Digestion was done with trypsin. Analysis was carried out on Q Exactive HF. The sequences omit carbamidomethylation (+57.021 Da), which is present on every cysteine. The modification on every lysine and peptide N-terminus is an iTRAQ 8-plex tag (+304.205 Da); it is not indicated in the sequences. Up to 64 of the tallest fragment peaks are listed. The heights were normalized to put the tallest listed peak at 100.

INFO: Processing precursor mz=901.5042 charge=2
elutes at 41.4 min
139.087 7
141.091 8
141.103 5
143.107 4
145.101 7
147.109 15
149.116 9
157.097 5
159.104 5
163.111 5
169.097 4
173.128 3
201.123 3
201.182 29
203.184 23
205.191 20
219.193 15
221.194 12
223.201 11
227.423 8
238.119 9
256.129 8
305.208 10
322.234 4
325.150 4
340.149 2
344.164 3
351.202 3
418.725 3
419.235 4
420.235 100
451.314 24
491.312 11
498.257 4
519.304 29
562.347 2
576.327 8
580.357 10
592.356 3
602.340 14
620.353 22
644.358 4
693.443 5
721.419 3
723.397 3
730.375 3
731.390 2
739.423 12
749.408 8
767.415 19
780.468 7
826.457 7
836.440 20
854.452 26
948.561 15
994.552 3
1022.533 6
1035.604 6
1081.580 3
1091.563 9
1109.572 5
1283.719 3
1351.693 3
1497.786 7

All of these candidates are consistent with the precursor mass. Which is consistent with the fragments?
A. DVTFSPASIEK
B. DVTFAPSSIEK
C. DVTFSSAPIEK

Answer: A
Matches (b and y ions) = 15 for A, 13 for B and 13 for C.

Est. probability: 0.99
Peak annotations:
* 451.314 = y1
* 580.357 = y2
* 693.443 = y3
* 780.468 = y4
* 948.561 = y6
* 1035.604 = y7
* 1283.719 = y9
* 420.235 = b1
* 519.304 = b2
* 620.353 = b3
* 767.415 = b4
* 854.452 = b5
* 1022.533 = b7
* 1109.572 = b8
* 1351.693 = b10
* 562.347 = y2-H2O
* 602.340 = b3-H2O
* 749.408 = b4-H2O
* 836.440 = b5-H2O
* 1091.563 = b8-H2O
* 491.312 = a2
* 592.356 = a3
* 739.423 = a4
* 826.457 = a5
* 994.552 = a7
* 1081.580 = a8
* 141.103 = int(PA-CO)
* 169.097 = int(PA)
* 173.128 = int(VT-CO)
* 201.123 = int(VT)
* 238.119 = int(SPA-H2O)
* 256.129 = int(SPA)
* 498.257 = int(PASIE)
* 305.208 = cleaved tag